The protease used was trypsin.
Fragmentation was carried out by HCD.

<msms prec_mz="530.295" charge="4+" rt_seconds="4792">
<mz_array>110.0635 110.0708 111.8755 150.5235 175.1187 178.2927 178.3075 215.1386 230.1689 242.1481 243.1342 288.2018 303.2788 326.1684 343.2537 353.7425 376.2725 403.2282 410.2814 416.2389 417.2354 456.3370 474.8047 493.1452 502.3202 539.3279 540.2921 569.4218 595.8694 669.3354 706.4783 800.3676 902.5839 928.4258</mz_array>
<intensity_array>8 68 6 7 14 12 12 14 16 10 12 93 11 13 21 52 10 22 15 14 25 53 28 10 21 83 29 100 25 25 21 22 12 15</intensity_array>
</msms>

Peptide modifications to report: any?
Yes, it bears a TMT 6/10/11-plex tag on the N-terminus.

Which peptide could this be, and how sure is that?
[+229.1629]-LLLHLEELQMEHDIR
Est. probability: 0.99

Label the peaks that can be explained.
175.1187 y1 | 288.2018 y2 | 403.2282 y3 | 540.2921 y4 | 669.3354 y5 | 800.3676 y6 | 928.4258 y7 | 343.2537 b1 | 456.3370 b2 | 569.4218 b3 | 706.4783 b4 | 353.7425 b4(2+) | 410.2814 b5(2+) | 474.8047 b6(2+) | 539.3279 b7(2+) | 595.8694 b8(2+) | 215.1386 int(LE-CO) | 242.1481 int(LQ) | 243.1342 int(LE) | 110.0708 immonium H | 230.1689 tag ion